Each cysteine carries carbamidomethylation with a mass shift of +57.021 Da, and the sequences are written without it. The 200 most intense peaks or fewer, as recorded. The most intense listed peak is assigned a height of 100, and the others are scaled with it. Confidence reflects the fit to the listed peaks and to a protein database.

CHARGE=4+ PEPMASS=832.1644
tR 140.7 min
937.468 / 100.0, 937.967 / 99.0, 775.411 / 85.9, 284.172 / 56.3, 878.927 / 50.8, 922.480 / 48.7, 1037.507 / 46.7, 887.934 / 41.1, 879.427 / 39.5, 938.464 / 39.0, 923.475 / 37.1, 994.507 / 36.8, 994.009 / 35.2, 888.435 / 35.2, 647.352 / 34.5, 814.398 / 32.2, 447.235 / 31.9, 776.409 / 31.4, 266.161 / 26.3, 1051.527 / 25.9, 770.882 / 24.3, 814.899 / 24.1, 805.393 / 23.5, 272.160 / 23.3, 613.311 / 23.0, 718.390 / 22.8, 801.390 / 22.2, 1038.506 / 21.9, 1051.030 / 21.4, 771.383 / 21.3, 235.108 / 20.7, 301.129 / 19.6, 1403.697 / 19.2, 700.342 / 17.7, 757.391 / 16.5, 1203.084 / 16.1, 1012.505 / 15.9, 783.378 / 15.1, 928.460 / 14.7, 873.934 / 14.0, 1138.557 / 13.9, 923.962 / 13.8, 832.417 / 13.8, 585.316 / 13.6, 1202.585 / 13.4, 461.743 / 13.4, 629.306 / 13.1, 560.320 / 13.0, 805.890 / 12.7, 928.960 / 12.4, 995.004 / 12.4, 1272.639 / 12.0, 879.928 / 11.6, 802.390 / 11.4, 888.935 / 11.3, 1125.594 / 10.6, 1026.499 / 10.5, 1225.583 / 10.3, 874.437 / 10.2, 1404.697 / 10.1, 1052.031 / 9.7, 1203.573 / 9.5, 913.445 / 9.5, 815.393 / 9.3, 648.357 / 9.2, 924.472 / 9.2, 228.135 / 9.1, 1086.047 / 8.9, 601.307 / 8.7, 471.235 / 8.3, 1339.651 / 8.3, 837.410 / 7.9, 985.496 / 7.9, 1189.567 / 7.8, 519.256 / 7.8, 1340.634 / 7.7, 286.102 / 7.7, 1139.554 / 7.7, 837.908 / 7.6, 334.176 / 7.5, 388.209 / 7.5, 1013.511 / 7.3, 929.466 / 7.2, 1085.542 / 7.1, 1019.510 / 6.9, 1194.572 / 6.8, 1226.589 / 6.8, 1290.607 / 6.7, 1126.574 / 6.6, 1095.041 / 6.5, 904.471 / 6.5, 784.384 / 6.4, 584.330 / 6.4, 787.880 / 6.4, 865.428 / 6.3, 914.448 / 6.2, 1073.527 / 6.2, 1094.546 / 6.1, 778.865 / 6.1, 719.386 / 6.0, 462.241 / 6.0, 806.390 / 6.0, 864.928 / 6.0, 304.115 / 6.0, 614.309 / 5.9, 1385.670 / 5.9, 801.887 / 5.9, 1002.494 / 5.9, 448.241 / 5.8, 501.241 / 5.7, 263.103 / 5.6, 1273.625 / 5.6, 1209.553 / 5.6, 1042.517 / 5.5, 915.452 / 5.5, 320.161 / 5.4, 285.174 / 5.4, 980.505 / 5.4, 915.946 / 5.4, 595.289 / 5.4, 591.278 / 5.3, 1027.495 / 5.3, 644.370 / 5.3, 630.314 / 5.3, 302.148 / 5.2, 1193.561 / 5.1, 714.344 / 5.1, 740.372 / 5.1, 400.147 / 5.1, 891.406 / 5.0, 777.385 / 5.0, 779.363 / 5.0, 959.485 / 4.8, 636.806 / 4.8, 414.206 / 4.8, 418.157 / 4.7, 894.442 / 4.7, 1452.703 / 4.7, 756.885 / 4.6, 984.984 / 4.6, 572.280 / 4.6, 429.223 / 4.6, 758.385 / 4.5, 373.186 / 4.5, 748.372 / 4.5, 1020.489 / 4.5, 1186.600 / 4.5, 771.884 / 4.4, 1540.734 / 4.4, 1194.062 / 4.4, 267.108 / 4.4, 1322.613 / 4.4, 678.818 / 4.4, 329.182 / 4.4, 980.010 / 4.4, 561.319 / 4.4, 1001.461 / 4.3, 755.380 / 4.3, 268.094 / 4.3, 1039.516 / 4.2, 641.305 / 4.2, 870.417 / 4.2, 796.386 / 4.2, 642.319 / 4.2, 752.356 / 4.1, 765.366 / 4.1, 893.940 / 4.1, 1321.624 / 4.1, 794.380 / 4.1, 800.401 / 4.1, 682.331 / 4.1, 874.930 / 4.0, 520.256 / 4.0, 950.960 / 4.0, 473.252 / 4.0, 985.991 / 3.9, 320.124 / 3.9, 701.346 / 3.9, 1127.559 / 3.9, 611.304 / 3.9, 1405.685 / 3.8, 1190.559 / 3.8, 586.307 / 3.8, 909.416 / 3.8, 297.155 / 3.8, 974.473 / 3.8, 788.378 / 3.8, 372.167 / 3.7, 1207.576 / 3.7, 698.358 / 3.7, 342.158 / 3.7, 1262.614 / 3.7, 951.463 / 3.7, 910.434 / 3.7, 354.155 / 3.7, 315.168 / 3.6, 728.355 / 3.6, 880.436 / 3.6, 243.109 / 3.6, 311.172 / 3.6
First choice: SLAFGHSTPQYTLHSFVINSTDFGASLYHK, very high
Intensity explained: 74% | Bonds covered: 24 of 29 | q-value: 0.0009 | Taxon: Caenorhabditis elegans | Specificity: one end was not made by the enzyme | Stretches of unproven order: S1-L2, F4-H6, P9-Q10, H29-K30
Annotated peaks: 937.47: b17^2 | 937.97: b17^2 iso1 | 775.41: y7 | 284.17: y2 | 878.93: b16-H2O^2 | 922.48: y8 | 1037.51: y9 | 887.93: b16^2 | 879.43: b16-H2O^2 iso1 | 938.46: b17^2 iso2 | 994.51: b18^2 iso1 | 994.01: b18^2 | 888.44: b16^2 iso1 | 647.35: y5 | 814.40: b15^2 | 447.24: y3 | 776.41: y7 iso1 | 266.16: y2-H2O | 1051.53: b19^2 iso1 | 770.88: b14^2 | 814.90: b15^2 iso1 | 805.39: b15-H2O^2 | 272.16: b3 | 613.31: b6 | 718.39: y6 | 801.39: b8 | 1038.51: y9 iso1 | 1051.03: b19^2 | 771.38: b14^2 iso1 | 235.11: internal-SF | 301.13: internal-YH | 1403.70: b13 | 700.34: b7 | 1203.08: b22^2 iso1 | 783.38: b8-H2O | 928.46: b17-H2O^2 | 1138.56: y10 | 585.32: a6 | 1202.59: b22^2 | 461.74: y8^2 | 560.32: y4 | 805.89: b15-H2O^2 iso1 | 928.96: b17-H2O^2 iso1 | 995.00: b18^2 iso2 | 879.93: b16-H2O^2 iso2 | 802.39: b8 iso1 | 888.94: b16^2 iso2 | 1026.50: b10 | 1225.58: y11 | 1404.70: b13 iso1 | 1052.03: b19^2 iso2 | 648.36: y5 iso1 | 228.14: internal-IN | 1086.05: b20-H2O^2 iso1 | 471.24: internal-HSFV | 985.50: b18-NH3^2 | 1189.57: b11 | 519.26: y9^2 | 286.10: internal-STD-H2O | 1139.55: y10 iso1 | 334.18: internal-SFV | 388.21: y7^2 | 929.47: b17-H2O^2 iso2 | 1085.54: b20-H2O^2 | 1226.59: y11 iso1 | 1290.61: b12 | 1095.04: b20^2 iso1 | 904.47: y8-H2O | 784.38: b8-H2O iso1 | 1094.55: b20^2 | 719.39: y6 iso1 | 462.24: y8^2 iso1 | 806.39: b15-H2O^2 iso2 | 304.12: internal-STD | 614.31: b6 iso1 | 448.24: y3 iso1 | 263.10: internal-DF | 1042.52: y28^3 | 285.17: y2 iso1 | 595.29: b11^2 | 1027.50: b10 iso1 | 740.37: internal-PQYTLH | 636.81: b12-H2O^2 | 418.16: internal-NSTD | 1452.70: y13 | 429.22: y3-H2O | 758.39: y7-NH3 | 1020.49: y9-NH3 | 771.88: b14^2 iso2 | 1322.61: y12-NH3 | 329.18: internal-GASL | 561.32: y4 iso1 | 1039.52: y9 iso2 | 1321.62: y12-H2O | 682.33: b7-H2O | 985.99: b18-NH3^2 iso1 | 320.12: internal-DFG | 701.35: b7 iso1 | 297.16: internal-INS-H2O | 372.17: internal-HSF | 1207.58: y11-H2O | 342.16: internal-FGH | 1262.61: a12 | 354.16: internal-HSF-H2O | 315.17: internal-INS | 880.44: b16-H2O^2 iso3

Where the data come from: Species in the dataset: Caenorhabditis elegans and Homo sapiens. Enzyme used for proteolysis: trypsin. Instrument = Q Exactive HF; fragmentation = HCD.